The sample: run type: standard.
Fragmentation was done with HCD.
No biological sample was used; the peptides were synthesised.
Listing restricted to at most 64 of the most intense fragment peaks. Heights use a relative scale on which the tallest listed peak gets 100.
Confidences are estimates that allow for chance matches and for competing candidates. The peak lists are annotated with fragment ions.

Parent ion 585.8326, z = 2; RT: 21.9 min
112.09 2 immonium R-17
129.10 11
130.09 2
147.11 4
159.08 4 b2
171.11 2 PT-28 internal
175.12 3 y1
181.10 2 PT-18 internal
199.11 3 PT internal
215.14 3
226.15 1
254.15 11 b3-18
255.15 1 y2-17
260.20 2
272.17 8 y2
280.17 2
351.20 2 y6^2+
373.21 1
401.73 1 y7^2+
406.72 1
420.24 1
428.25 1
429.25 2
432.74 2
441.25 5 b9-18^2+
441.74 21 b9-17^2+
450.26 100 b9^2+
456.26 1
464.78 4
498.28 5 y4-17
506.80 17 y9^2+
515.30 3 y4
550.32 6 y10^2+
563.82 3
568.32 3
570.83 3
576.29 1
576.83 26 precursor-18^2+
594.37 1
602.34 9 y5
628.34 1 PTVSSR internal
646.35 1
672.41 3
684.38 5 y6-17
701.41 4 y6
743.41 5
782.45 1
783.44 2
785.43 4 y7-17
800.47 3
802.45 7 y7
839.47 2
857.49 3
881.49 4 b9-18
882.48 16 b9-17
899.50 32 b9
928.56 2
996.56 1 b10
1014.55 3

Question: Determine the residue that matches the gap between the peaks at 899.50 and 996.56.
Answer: The distance between the peaks is 97.06, which fits the residue mass of proline (P), 97.05.

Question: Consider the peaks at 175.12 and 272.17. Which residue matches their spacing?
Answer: Observed 97.05, residue mass 97.05, matched to proline (P).

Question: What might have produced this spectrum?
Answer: ASLPTVSSRPR, confident